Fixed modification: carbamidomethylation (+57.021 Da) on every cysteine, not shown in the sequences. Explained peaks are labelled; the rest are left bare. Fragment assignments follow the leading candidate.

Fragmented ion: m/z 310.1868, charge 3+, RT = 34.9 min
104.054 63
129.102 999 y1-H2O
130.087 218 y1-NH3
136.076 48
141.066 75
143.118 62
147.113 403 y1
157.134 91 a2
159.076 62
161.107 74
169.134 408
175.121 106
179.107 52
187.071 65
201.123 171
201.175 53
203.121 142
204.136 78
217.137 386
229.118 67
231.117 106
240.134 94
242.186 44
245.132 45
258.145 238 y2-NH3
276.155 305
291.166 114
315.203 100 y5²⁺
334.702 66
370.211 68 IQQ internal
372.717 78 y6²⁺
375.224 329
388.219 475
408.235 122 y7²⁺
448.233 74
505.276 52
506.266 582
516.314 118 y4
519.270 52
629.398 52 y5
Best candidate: IADLIQQK - 0.99
Chemical formula: C41H73N11O13; Theoretical neutral mass: 927.5389 Da; Bond coverage: 5 of 7; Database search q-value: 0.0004; Observed mass: 927.539 Da

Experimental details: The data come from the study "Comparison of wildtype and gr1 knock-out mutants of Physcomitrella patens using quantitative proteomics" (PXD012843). Sample from Physcomitrium patens. Recorded for this sample: material: protonema; treatment: high light; time: 1 h; mixed genotypes: wild type background (plastid roGFP2 sensor line) and gr1 knockout. For digestion, trypsin was used. Fragmentation: HCD; instrument: Q Exactive.